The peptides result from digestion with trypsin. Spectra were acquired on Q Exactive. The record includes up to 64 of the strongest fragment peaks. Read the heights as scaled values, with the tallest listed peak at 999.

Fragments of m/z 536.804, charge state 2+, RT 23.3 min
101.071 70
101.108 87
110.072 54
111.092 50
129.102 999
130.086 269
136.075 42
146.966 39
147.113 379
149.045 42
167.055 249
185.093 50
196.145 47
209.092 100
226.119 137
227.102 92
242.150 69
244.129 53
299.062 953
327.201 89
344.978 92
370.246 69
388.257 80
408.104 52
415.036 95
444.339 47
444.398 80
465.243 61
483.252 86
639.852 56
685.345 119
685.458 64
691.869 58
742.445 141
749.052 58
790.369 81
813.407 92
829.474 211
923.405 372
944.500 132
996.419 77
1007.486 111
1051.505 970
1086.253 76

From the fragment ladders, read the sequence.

With a charge of 2+, the precursor at m/z 536.804 amounts to 1071.593 Da as a neutral molecule.

Take water plus a proton (19.018) as the start and read the y series from the C-terminus:
y1 147.113: +128.095 = K
y3 388.257: +241.144 = a gap consistent with L/I + Q
y 742.445: +354.188 = a gap (residues unknown)
y 829.474: +87.029 = S
y 944.500: +115.026 = D
Beyond the last y ion, up to the whole peptide (MH+): 128.10 = K

The b series goes from the N-terminus, and its starting value is a proton (1.007):
b2 244.129: +243.122 = a gap consistent with D + K, or R + S
b 685.345: +441.216 = a gap (residues unknown)
b 813.407: +128.062 = Q
Going from the last b ion to the whole peptide (MH+ minus water): 241.18 = a gap consistent with K + L/I

Joining the ladders at b 813.407 and y 147.113: 113.09 = L/I

Result: KDS(354.188 Da)QLK, incomplete where a mass is shown. L stands for leucine or isoleucine, which have the same mass.

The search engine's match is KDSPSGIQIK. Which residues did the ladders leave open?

354.188: PSGI, 354.190 by calculation
Whole peptide: calculated 1071.592 Da, measured 1071.593.

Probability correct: 99%
Identified fragments: y1 = 147.113; y3 = 388.257; y7 = 742.445; y8 = 829.474; y9 = 944.500; b2 = 244.129; b7 = 685.345; b8 = 813.407; y1-H2O = 129.102; y1-NH3 = 130.086; y3-H2O = 370.246; b2-H2O = 226.119; b2-NH3 = 227.102; a1 = 101.108; int. PSGIQ = 483.252; Imm-Q = 101.071